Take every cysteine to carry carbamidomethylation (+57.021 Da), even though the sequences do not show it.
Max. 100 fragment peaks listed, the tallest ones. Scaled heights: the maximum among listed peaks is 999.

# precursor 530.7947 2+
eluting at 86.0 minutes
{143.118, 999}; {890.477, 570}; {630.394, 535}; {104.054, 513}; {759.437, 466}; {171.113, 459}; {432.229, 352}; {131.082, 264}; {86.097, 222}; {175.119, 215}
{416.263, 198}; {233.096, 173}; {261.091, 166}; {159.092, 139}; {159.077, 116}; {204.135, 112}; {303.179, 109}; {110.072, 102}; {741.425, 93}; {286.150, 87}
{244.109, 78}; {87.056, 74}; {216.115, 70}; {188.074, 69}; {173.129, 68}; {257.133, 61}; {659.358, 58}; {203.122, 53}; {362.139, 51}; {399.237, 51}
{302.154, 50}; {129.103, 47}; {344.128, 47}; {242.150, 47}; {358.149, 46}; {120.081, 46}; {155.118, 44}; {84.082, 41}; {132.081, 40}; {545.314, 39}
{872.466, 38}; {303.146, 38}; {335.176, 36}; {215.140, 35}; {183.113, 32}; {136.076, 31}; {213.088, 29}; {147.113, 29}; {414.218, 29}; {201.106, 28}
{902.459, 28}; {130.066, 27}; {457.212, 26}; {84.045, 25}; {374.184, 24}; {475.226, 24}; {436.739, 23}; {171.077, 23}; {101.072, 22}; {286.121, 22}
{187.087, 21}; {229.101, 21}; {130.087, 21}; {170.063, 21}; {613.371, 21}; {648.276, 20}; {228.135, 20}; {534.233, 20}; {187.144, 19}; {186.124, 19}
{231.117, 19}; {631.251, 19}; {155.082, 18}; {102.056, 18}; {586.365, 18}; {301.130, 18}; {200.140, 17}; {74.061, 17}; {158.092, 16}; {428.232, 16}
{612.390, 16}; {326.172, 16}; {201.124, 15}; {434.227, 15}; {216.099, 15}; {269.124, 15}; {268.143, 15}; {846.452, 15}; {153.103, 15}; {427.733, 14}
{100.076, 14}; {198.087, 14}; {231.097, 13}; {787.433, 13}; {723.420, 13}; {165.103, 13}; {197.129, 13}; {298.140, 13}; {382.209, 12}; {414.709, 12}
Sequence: AVMETLLQR (confidence 0.50); alternatively AVMETLIQR (confidence 0.50)
Observed mass: 1059.575 Da
Annotated peaks for the first candidate:
a2+: 143.118
y7+: 890.477
y5+: 630.394
immonium M: 104.054
y6+: 759.437
b2+: 171.113
immonium L/I: 86.097
y1+: 175.119
y3+: 416.263
int(ME-CO): 233.096
int(ME): 261.091
y2+: 303.179
y6-H2O+: 741.425
y2-NH3+: 286.150
int(VM-CO): 203.122
int(MET): 362.139
y3-NH3+: 399.237
b3+: 302.154
int(MET-H2O): 344.128
int(LQ): 242.150
y7-H2O+: 872.466
int(TL): 215.140
int(ET-H2O): 213.088
immonium E-H2O: 84.045
int(METL): 475.226
y7-H2O++: 436.739
immonium Q: 101.072
y5-NH3+: 613.371
int(TL-CO): 187.144
int(VM): 231.117
immonium E: 102.056
immonium T: 74.061
y1-NH3+: 158.092
y5-H2O+: 612.390
b2-H2O+: 153.103
int(ET): 231.097
int(TL-H2O): 197.129

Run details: Digestion was done with trypsin. Tandem mass spectra were obtained on Q Exactive HF by means of HCD fragmentation.